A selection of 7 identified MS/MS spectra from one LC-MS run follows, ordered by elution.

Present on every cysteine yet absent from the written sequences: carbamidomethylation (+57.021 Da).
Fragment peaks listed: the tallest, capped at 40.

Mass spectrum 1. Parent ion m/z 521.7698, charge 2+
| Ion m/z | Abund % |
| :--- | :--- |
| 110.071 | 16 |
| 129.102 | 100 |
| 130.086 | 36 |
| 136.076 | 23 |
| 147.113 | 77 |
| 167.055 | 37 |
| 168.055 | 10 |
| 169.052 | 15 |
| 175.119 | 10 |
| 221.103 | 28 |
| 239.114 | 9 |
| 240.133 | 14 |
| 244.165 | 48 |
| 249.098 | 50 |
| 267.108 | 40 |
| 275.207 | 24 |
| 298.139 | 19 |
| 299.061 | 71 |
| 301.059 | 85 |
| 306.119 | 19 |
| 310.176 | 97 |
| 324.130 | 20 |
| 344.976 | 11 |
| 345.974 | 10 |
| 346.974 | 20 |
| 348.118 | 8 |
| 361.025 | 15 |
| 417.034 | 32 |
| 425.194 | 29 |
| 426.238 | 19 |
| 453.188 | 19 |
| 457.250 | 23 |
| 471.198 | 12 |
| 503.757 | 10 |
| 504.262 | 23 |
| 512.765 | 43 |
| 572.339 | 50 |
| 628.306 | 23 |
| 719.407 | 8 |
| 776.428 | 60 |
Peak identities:
147.113,y1
275.207,y2
572.339,y5
719.407,y6
776.428,y7
457.250,y8++
267.108,b2
324.130,b3
471.198,b4
129.102,y1-H2O
130.086,y1-NH3
249.098,b2-H2O
306.119,b3-H2O
453.188,b4-H2O
239.114,a2
512.765,precursor-H2O++
298.139,int(PAE)
110.071,immonium H
Matches:
* EHGFPAEKK, almost certain, 99%
Modified residues: none

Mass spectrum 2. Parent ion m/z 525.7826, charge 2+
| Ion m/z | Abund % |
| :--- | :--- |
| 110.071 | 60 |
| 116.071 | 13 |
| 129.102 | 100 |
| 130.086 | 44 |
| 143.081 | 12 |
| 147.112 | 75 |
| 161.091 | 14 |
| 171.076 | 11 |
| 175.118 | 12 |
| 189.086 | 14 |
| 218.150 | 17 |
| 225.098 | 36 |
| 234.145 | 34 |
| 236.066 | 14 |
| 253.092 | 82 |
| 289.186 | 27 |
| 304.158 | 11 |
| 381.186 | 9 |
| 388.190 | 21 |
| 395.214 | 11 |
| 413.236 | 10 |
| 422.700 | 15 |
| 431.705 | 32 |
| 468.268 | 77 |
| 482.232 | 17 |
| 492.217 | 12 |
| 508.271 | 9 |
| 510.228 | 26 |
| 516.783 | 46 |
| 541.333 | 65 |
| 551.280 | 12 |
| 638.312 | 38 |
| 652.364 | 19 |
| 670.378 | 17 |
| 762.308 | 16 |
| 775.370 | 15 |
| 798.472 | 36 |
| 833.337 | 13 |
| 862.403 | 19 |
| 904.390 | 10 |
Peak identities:
147.112,y1
234.145,y2
541.333,y5
670.378,y6
798.472,y7
468.268,y8++
253.092,b2
381.186,b3
510.228,b4
129.102,y1-H2O
130.086,y1-NH3
652.364,y6-H2O
492.217,b4-H2O
225.098,a2
482.232,a4
110.071,immonium H
Matches:
* DHKEPPLSK, almost certain, 99%
Modified residues: none
Probably co-isolated: STSHSFDAAK (2+), giving b2 189.086, y2 218.150, y3 289.186, y5 551.280, y6 638.312, b7 762.308, y7 775.370, b8 833.337, y8 862.403

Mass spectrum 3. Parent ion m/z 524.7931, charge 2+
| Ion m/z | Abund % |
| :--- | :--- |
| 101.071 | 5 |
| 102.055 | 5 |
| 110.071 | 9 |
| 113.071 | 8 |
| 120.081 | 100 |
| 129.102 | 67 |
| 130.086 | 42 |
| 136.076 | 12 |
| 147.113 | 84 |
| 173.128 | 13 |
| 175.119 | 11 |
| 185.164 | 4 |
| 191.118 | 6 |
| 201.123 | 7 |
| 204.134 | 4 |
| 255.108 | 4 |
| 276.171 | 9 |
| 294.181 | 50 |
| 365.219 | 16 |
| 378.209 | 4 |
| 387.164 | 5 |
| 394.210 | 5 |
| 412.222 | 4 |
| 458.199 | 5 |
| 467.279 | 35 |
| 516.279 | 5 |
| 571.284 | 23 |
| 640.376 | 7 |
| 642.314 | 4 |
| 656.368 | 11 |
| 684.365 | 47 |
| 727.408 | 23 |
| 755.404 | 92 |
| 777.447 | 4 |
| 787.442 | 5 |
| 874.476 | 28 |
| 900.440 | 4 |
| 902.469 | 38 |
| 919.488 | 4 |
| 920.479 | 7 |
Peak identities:
147.113,y1
294.181,y2
365.219,y3
777.447,y7
467.279,y8++
387.164,b3
458.199,b4
571.284,b5
684.365,b6
755.404,b7
378.209,b7++
902.469,b8
129.102,y1-H2O
130.086,y1-NH3
276.171,y2-H2O
255.108,b2-NH3
656.368,a6
727.408,a7
874.476,a8
516.279,precursor-NH3++
120.081,immonium F
Matches:
* DRDALLAFK, almost certain, 99%
Modified residues: none
Protein match: Leucine-rich repeat-containing N-terminal plant-type domain-containing protein (AXG93_3235s1060, A0A176WNX8)
Organism: Marchantia polymorpha

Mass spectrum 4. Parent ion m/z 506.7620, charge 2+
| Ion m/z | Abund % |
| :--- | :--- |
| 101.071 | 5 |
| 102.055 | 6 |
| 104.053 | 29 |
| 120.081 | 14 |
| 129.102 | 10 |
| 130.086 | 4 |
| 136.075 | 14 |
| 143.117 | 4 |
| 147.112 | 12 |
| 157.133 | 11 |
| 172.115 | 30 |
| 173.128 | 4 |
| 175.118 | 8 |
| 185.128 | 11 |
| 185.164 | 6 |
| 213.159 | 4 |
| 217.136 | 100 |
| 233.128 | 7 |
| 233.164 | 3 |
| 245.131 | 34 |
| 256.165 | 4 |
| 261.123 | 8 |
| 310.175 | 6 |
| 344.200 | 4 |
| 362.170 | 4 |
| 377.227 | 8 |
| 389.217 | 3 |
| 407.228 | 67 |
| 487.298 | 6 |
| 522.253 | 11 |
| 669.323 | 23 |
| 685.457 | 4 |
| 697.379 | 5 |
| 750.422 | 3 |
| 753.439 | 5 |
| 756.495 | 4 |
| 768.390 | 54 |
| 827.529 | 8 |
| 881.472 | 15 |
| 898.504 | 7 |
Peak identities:
147.112,y1
310.175,y2
407.228,y3
522.253,y4
669.323,y5
768.390,y6
881.472,y7
245.131,b2
344.200,b3
129.102,y1-H2O
130.086,y1-NH3
389.217,y3-H2O
217.136,a2
185.164,int(LV-CO)
213.159,int(LV)
233.128,int(PY-CO)
261.123,int(PY)
362.170,int(VFD)
104.053,immonium M
120.081,immonium F
136.075,immonium Y
Matches:
* MLVFDPYK, almost certain, 99%
Modified residues: none
Protein match: Mitogen-activated protein kinase (AXG93_4773s1190, A0A176WLN0)
Organism: Marchantia polymorpha

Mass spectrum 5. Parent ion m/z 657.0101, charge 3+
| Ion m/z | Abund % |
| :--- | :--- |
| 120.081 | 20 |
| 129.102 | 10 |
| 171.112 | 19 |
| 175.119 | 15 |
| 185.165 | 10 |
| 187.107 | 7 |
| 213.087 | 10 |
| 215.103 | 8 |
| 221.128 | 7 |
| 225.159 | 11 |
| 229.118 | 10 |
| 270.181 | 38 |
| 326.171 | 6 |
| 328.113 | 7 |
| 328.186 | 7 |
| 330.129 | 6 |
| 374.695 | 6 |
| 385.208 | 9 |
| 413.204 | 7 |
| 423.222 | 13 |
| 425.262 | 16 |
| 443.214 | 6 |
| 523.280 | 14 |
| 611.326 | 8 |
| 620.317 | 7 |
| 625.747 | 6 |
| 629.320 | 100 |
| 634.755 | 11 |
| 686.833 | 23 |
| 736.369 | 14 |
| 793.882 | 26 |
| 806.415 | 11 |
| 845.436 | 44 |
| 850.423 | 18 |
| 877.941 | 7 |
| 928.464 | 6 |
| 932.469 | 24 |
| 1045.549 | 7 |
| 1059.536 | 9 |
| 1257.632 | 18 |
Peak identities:
175.119,y1
425.262,y3
611.326,y5
374.695,y6++
845.436,y7
423.222,y7++
932.469,y8
1045.549,y9
523.280,y9++
1257.632,y11
629.320,y11++
686.833,y12++
736.369,y13++
793.882,y14++
850.423,y15++
928.464,y17++
171.112,b2
270.181,b3
620.317,y11-H2O++
187.107,int(DV-CO)
213.087,int(DP)
215.103,int(DV)
229.118,int(LD)
326.171,int(PDL)
328.113,int(DPD)
328.186,int(VLD)
330.129,int(DVD)
385.208,int(GVLD)
413.204,int(PDLS)
443.214,int(LDVD)
Matches:
* LGVLDVDPDLSPHADHLR, almost certain, 99%
Modified residues: none

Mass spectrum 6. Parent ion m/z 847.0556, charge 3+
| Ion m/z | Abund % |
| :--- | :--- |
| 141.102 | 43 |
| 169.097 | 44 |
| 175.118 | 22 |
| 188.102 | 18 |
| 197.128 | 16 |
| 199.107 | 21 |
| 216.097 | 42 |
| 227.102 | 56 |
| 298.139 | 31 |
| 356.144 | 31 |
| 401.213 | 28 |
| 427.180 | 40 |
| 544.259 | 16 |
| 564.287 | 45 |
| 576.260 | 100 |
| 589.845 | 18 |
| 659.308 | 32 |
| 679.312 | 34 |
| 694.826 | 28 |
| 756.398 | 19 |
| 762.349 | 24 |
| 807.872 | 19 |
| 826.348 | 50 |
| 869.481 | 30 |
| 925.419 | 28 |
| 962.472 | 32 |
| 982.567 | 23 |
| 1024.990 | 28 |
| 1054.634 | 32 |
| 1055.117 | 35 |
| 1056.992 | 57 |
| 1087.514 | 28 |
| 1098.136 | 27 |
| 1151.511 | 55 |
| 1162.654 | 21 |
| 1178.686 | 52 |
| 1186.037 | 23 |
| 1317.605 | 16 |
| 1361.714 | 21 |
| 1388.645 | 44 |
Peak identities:
175.118,y1
564.287,y6
679.312,y7
826.348,y8
925.419,y9
1151.511,y11
576.260,y11++
1056.992,y19++
1186.037,y21++
169.097,b2
298.139,b3
427.180,b4
1388.645,b12
694.826,b12++
807.872,b14++
762.349,y8-CH4SO
1087.514,y11-CH4SO
544.259,y11-CH4SO++
1024.990,y19-CH4SO++
141.102,a2
199.107,int(PT)
227.102,int(PE)
356.144,int(PEE)
Matches:
* APEEPTRPFFTDPEVM[Oxidation]DGGFGAR, highly likely, 90%
Modified residues: oxidation on M16

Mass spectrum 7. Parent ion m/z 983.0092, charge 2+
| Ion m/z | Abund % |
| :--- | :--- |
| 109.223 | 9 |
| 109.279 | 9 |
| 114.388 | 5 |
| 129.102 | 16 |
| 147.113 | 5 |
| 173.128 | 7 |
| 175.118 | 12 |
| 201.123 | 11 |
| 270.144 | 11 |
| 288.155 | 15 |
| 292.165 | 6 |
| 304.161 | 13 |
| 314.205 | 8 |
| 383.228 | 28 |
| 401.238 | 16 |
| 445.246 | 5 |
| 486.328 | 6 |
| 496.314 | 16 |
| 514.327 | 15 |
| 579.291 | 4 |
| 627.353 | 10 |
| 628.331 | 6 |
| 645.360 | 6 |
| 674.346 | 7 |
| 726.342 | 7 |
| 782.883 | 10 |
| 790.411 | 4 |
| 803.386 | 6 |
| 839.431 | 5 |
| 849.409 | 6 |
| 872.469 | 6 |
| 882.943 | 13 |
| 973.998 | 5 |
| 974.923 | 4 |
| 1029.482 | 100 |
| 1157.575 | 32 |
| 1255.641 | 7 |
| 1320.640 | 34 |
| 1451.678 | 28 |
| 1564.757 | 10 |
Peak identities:
175.118,y1
304.161,y2
674.346,y6
803.386,y7
1029.482,y9
1157.575,y10
579.291,y10++
1320.640,y11
1451.678,y12
726.342,y12++
1564.757,y13
782.883,y13++
839.431,y14++
882.943,y15++
201.123,b2
288.155,b3
401.238,b4
514.327,b5
645.360,b6
270.144,b3-H2O
383.228,b4-H2O
496.314,b5-H2O
627.353,b6-H2O
790.411,b7-H2O
173.128,a2
486.328,a5
973.998,precursor-H2O++
292.165,int(YK)
314.205,int(ISL)
445.246,int(SLLM)
Matches:
* SISLLMYKPEEGAIEER, highly likely, 90%
Modified residues: none

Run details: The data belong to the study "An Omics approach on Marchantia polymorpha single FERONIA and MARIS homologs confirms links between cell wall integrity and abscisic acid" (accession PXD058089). Species: Marchantia polymorpha. The peptides come from proteins digested with trypsin. Instrument: Q Exactive Plus; fragmentation: HCD.